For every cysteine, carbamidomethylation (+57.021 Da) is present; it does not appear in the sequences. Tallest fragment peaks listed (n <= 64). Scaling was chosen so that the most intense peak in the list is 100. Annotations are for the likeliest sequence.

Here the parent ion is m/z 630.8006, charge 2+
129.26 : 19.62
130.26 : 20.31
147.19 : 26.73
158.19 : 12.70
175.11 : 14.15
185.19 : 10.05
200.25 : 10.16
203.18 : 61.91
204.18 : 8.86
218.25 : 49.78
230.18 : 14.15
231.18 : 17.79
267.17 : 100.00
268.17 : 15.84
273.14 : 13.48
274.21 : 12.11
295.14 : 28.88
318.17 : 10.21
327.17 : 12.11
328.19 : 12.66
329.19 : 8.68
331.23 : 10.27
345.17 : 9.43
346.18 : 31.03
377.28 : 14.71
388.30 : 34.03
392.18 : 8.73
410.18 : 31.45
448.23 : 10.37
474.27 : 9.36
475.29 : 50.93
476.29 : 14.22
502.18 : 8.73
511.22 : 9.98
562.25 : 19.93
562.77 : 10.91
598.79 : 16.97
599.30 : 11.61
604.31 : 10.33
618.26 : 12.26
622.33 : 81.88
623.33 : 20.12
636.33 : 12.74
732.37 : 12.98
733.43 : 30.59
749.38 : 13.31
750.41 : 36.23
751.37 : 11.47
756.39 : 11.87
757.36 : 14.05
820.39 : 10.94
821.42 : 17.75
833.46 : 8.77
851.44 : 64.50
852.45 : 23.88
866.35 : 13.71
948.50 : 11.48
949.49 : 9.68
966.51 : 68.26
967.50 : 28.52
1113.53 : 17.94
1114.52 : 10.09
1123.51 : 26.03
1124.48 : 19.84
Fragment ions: [(147.19, "y(1)"), (218.25, "y(2)"), (331.23, "y(3)"), (388.30, "y(4)"), (475.29, "y(5)"), (622.33, "y(6)"), (750.41, "y(7)"), (851.44, "y(8)"), (966.51, "y(9)"), (1113.53, "y(10)"), (295.14, "b(2)"), (410.18, "b(3)"), (511.22, "b(4)"), (200.25, "y(2)-H2O"), (733.43, "y(7)-NH3"), (833.46, "y(8)-H2O"), (948.50, "y(9)-H2O"), (392.18, "b(3)-H2O"), (267.17, "a(2)"), (476.29, "y(5) isotope"), (623.33, "y(6) isotope"), (751.37, "y(7) isotope"), (852.45, "y(8) isotope"), (967.50, "y(9) isotope")]
Best candidate: M[+15.9949]FDTQFSGIAK
Confidence: 99%
Modified residues: oxidation on M1
Formula: C56H85N13O18S
Calculated mass: 1259.5856 Da
Precursor mass error: +0.8 ppm
Source protein: Glutathione S-transferase-like (Tery_4511, Q10W78)
Organism: Trichodesmium erythraeum
Observed mass: 1259.587 Da
Order not shown by the fragments: none

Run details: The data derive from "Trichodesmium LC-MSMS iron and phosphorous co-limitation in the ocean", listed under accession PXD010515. Material from Trichodesmium erythraeum IMS101 was analysed. Conditions of this sample: strain: IMS101. Enzymatic digestion was performed using trypsin. Acquisition was done on Orbitrap Fusion. Low-resolution MS/MS; allow 0.5 m/z on fragment masses.